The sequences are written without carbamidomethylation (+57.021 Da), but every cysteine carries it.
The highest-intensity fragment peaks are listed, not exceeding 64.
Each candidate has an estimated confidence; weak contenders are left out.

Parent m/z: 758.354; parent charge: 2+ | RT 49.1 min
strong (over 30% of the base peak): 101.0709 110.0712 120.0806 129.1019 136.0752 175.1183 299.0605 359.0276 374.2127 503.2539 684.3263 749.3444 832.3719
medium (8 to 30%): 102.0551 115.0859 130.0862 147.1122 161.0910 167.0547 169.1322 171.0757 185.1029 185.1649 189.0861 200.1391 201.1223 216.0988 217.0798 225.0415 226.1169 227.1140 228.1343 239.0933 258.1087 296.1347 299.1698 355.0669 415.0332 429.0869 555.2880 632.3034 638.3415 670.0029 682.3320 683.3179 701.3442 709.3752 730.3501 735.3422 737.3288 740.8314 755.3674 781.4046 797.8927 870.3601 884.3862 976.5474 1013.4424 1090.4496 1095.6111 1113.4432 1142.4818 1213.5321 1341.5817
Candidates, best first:
1) (fo)-RQLEEAEEEAQR (60%)
2) other (40%)
Observed mass: 1514.693 Da
Assigned peaks:
mz,ion
101.0709,Imm-Q
102.0551,Imm-E
175.1183,y1
185.1029,b1
296.1347,b2-NH3
374.2127,y3
503.2539,y4
555.2880,b4
632.3034,y5
684.3263,b5
749.3444,prec-H2O 2+
755.3674,b6
832.3719,y7
1013.4424,b8
1090.4496,y9
1142.4818,b9
1213.5321,b10
1341.5817,b11

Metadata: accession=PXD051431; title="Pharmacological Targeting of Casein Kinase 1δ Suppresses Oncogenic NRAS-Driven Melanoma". The biological material was derived from Homo sapiens. Conditions of this sample: material: cells; treatment: bait: FLAG-S-USP46; extract: tandem affinity purification (anti-FLAG then S-protein). Proteins were subjected to digestion with trypsin. Mass spectrometer: Q Exactive. Fragmentation method: HCD.